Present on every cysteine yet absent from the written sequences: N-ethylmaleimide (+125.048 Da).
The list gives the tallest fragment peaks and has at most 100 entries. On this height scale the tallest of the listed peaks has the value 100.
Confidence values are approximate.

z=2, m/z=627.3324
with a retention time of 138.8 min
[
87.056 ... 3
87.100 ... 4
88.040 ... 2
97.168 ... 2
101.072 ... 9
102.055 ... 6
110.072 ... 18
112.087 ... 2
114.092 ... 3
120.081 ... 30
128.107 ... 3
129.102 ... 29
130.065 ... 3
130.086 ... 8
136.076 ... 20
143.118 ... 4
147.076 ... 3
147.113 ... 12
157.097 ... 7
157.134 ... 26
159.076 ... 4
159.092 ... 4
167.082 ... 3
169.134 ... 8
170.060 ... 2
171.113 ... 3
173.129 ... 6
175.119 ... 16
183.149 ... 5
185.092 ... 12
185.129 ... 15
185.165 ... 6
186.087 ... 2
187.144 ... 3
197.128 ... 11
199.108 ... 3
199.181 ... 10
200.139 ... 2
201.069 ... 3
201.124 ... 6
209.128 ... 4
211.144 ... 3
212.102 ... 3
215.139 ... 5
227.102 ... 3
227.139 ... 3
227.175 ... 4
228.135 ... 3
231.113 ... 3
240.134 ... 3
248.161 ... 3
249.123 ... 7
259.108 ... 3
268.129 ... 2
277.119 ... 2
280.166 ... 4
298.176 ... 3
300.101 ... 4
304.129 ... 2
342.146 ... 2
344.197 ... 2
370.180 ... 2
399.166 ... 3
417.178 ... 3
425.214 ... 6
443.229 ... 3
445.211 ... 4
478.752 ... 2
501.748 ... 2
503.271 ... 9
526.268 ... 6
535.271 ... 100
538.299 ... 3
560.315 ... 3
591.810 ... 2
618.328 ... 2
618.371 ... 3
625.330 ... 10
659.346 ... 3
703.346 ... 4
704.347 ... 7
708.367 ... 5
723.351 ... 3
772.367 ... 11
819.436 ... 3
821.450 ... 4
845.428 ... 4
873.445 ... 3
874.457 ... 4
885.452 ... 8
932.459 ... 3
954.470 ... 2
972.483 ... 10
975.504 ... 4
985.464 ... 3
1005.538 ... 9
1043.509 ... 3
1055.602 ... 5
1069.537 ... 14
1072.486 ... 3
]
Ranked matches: {"ALPSIM[+15.9949]SIYSR": "99%"}
Mods: oxidation on M6; Chemical formula: C55H92N14O17S; Intensity explained: 44%; Backbone bonds with an ion: 9 of 10
Identified fragments:
  175.119 y1
  425.214 y3
  538.299 y4
  625.330 y5
  772.367 y6
  885.452 y7
  443.229 y7^2
  972.483 y8
  1069.537 y9
  535.271 y9^2
  591.810 y10^2
  185.129 b2
  708.367 y6-CH4SO
  821.450 y7-CH4SO
  954.470 y8-H2O
  1005.538 y9-CH4SO
  503.271 y9-CH4SO^2
  526.268 y9-H2O^2
  157.134 a2
  618.328 p-H2O^2
  280.166 int LPS-H2O
  298.176 int LPS
  445.211 int PSIM[+15.9949]
  112.087 imm R-NH3
  136.076 imm Y

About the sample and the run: Sampled organism(s): Drosophila melanogaster. Sample details: strain: S2R+; material: cells; genotype: control knockdown (lacZ dsRNA). Enzyme used for proteolysis: trypsin. Mass spectrometer Q Exactive Plus, fragmentation HCD.